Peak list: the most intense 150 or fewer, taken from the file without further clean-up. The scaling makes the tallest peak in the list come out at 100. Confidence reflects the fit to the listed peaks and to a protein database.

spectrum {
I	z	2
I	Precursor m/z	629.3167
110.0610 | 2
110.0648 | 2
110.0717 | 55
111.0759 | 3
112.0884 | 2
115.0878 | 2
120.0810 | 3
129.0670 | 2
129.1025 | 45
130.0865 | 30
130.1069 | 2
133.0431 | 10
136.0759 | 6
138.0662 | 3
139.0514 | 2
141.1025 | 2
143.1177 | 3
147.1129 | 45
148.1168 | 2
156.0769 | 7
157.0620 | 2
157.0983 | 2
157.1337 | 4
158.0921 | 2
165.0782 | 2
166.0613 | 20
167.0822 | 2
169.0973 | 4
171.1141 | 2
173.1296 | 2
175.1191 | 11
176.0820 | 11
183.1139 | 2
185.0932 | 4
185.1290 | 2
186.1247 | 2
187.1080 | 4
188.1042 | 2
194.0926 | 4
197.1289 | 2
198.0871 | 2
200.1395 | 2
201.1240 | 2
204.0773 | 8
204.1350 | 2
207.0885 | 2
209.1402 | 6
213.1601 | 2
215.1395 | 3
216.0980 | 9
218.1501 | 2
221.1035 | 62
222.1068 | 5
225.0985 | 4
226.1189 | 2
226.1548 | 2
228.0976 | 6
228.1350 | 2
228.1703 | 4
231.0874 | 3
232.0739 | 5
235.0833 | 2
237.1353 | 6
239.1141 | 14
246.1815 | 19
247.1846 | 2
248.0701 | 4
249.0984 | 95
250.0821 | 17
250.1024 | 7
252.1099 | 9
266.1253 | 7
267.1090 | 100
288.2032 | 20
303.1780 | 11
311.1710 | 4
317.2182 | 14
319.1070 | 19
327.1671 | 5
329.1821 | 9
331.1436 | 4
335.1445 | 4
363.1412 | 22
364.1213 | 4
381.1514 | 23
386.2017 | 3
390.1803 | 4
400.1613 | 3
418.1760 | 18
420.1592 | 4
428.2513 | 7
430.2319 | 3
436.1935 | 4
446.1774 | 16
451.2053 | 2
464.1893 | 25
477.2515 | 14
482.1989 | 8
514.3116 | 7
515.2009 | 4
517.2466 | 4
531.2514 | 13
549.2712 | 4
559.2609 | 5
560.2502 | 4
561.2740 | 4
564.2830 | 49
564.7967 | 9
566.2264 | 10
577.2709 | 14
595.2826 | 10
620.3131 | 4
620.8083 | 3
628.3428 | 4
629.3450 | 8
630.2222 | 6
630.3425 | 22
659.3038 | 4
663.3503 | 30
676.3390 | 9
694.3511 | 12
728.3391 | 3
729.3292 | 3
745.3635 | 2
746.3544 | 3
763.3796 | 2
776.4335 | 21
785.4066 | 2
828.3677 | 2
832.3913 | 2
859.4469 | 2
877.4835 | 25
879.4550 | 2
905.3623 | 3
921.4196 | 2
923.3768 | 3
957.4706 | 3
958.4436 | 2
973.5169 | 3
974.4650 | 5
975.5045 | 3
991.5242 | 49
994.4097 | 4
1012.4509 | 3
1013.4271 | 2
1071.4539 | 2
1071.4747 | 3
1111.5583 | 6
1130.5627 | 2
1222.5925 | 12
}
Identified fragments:
y1 147.1129
y2 246.1815
y3 317.2182
y4 477.2515
y5 564.2830
y6 663.3503
y7 776.4335
y8 877.4835
y9 991.5242
y10++ 564.7967
b2 267.1090
b3 381.1514
b4 482.1989
b5 595.2826
b6 694.3511
b9 1012.4509
y1-H2O 129.1025
y1-NH3 130.0865
y2-H2O 228.1703
y9-H2O 973.5169
y10-NH3 1111.5583
b2-H2O 249.0984
b3-H2O 363.1412
b3-NH3 364.1213
b4-H2O 464.1893
b5-H2O 577.2709
b6-H2O 676.3390
b7-H2O 763.3796
a2 239.1141
p-H2O++ 620.3131
internal AV-CO 143.1177
internal VS-H2O 169.0973
internal AV 171.1141
internal VS 187.1080
internal NT-CO 188.1042
internal TL-H2O 197.1289
internal NT-H2O 198.0871
internal LV 213.1601
internal TL 215.1395
internal NT 216.0980
internal C[Carbamidomethyl]A 232.0739
internal SC[Carbamidomethyl] 248.0701
internal HN 252.1099
internal NTL-H2O 311.1710
internal SC[Carbamidomethyl]A 319.1070
internal NTL 329.1821
internal C[Carbamidomethyl]AV 331.1436
internal VSC[Carbamidomethyl]A 418.1760
internal NTLV 428.2513
H immonium 110.0717
C(cam) immonium 133.0431
H immonium isotope 111.0759
y1-H2O isotope 130.1069
y1 isotope 148.1168
y2 isotope 247.1846
b2-H2O isotope 250.1024
Putative peptide: EHNTLVSC[Carbamidomethyl]AVK, 99%
Formula: C52H88N16O18S
Calculated mass: 1256.6183 Da
Mass error: +0.4 ppm
Matched intensity: 65%
Order not shown by the fragments: none

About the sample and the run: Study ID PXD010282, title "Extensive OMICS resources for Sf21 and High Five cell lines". The study covers Spodoptera frugiperda and Trichoplusia ni. Sample conditions: strain: Sf21; material: cells; extract: tryptic peptides, high pH reversed-phase prefractionated; method: MaxQuant Andromeda peak list, HCD FTMS. Cleavage enzyme: trypsin. Where isotope peaks gave a fragment's charge, it was converted to its singly charged m/z.